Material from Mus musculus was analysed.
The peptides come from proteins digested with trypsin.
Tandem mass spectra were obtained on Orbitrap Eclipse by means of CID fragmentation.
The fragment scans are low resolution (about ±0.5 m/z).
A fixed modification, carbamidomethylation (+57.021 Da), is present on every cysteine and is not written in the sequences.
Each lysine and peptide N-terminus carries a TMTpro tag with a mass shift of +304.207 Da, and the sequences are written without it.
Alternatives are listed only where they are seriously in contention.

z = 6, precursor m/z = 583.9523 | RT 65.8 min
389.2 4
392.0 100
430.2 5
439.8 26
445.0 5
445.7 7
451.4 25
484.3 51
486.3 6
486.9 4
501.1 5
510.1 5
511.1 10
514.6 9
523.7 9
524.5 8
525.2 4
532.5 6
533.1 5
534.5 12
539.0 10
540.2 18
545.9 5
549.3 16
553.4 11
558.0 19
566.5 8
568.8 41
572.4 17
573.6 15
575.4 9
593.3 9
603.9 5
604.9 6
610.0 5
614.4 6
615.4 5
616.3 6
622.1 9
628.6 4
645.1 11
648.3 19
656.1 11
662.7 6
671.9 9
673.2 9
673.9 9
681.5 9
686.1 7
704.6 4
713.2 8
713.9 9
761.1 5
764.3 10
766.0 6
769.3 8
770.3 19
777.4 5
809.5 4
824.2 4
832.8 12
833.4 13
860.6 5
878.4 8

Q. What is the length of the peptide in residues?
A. 26 residues in total.

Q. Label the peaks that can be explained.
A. 539.0 y7 2+ | 540.2 y13 3+ | 777.4 b4 | 809.5 y13 2+ | 878.4 b5

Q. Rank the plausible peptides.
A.
- NDQDTWDYTNPNLSGQGDPGSNPNKR (confidence 98%)

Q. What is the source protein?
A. Heterogeneous nuclear ribonucleoprotein L (Hnrnpl, Q8R081), residues 275 to 300.

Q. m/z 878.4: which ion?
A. The ion observed at m/z 878.4 is b5. It represents the first 5 residues (NDQDT), charge 1+.

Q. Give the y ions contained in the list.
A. y7 and y13.